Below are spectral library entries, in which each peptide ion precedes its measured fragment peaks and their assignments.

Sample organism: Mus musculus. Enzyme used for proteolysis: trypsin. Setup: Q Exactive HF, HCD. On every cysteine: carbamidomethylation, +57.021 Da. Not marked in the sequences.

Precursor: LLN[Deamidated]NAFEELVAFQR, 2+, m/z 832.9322
120.08 <17> <immonium F>
129.10 <3>
136.08 <6>
158.09 <6> <y1-NH3>
175.12 <27> <y1>
183.11 <11>
185.13 <3>
186.09 <8> <internal NA>
191.12 <3> <internal AF-CO>
199.18 <75> <a2>
202.08 <3> <internal N[Deamidated]N-CO>
215.14 <3>
219.11 <6> <internal AF>
225.20 <7>
227.17 <27> <b2>
229.12 <5> <internal LN[Deamidated]>
230.08 <36> <internal N[Deamidated]N>
253.19 <7>
277.12 <6> <internal FE>
286.15 <10> <y2-NH3>
298.14 <3>
301.11 <38> <internal N[Deamidated]NA>
303.18 <20> <y2>
342.20 <17> <b3>
343.16 <13> <internal LN[Deamidated]N>
369.18 <12>
376.26 <9>
386.20 <3>
397.17 <8>
403.16 <7>
406.16 <8> <internal FEE>
411.22 <12>
414.20 <17> <internal LN[Deamidated]NA>
431.15 <3>
433.22 <8> <y3-NH3>
439.22 <8> <b4-NH3>
450.24 <25> <y3>
456.24 <6> <b4>
482.26 <12>
487.22 <3>
499.29 <3> <a5>
504.25 <3> <y4-NH3>
510.26 <10> <b5-NH3>
516.24 <7>
521.28 <64> <y4>
527.28 <14> <b5>
620.35 <35> <y5>
657.33 <3>
733.43 <39> <y6>
819.35 <3>
862.47 <48> <y7>
973.50 <8> <y8-H2O>
991.52 <73> <y8>
1120.56 <3>
1121.57 <3>
1138.58 <100> <y9>
1209.62 <31> <y10>
1211.61 <3>
1306.63 <3> <y11-NH3>
1323.67 <18> <y11>
1421.66 <7> <y12-NH3>
1438.69 <44> <y12>
1440.68 <7>
1562.76 <3>
Estimated probability: 99%

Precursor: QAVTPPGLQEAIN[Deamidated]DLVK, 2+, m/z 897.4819
120.08 <32>
127.09 <14>
129.10 <57> <y1-H2O>
130.09 <28> <y1-NH3>
136.08 <56>
147.11 <64> <y1>
155.08 <44>
169.10 <12>
169.13 <26>
171.11 <15>
172.11 <32> <a2>
175.12 <69>
182.09 <27> <b2-H2O>
197.13 <31>
199.11 <31>
199.18 <24>
200.10 <61> <b2>
201.12 <39>
212.10 <15>
213.09 <14>
214.16 <14>
215.14 <26>
223.11 <87>
227.10 <40>
229.12 <16>
232.14 <33>
242.15 <13>
243.13 <15>
246.18 <14> <y2>
251.10 <90>
263.10 <13>
281.16 <16> <b3-H2O>
282.14 <14> <b3-NH3>
284.12 <12>
299.17 <66> <b3>
304.16 <100>
304.98 <14>
326.17 <14>
380.14 <62>
381.18 <14>
383.19 <33> <b4-NH3>
569.27 <51>
589.31 <38> <y5>
640.30 <29>
649.35 <11> <y12^2>
650.83 <33>
690.34 <24>
693.35 <11>
697.88 <84> <y13^2>
776.35 <12>
804.42 <13>
806.44 <30>
902.49 <12> <y8>
921.46 <34>
1002.44 <90>
1020.48 <12>
1036.48 <31>
1088.57 <12>
1112.01 <21>
1129.59 <69>
1297.70 <44> <y12>
1299.65 <33>
1300.65 <50>
1394.75 <95> <y13>
Estimated probability: 95%

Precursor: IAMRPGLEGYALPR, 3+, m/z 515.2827
120.08 <78>
127.09 <8> <internal PG-CO>
129.10 <59>
130.09 <24>
136.08 <92> <immonium Y>
140.08 <7>
143.12 <19> <internal GL-CO>
147.11 <31>
155.08 <17> <internal PG>
157.13 <48> <a2>
158.09 <7> <y1-NH3>
171.11 <13> <internal GL>
173.13 <17>
175.12 <67> <y1>
183.15 <16> <internal LP-CO>
185.13 <20> <b2>
185.16 <14>
189.09 <12>
193.10 <21>
199.18 <12>
200.14 <19>
211.14 <12> <internal LP>
212.14 <7>
213.16 <7>
221.84 <18>
233.16 <28>
244.17 <11>
251.12 <26>
255.14 <60> <y2-NH3>
261.13 <12>
261.16 <16>
271.12 <22>
272.17 <49> <y2>
284.16 <7>
288.15 <7> <internal MR>
289.16 <27>
317.19 <7>
359.18 <18> <internal AMR>
365.71 <32>
385.25 <17> <y3>
446.26 <12>
456.29 <60> <y4>
486.23 <29>
530.30 <7>
615.35 <7>
619.35 <16> <y5>
626.34 <19> <b6>
633.37 <30>
643.38 <18>
672.35 <7>
676.38 <49> <y6>
680.36 <53> <y12^2>
711.43 <7>
715.88 <100> <y13^2>
730.42 <59>
755.39 <7>
771.45 <19>
785.43 <12>
805.42 <17> <y7>
812.41 <8>
848.48 <7>
868.47 <12> <b8>
925.48 <14> <b9>
1072.57 <35> <y10>
Estimated probability: 99%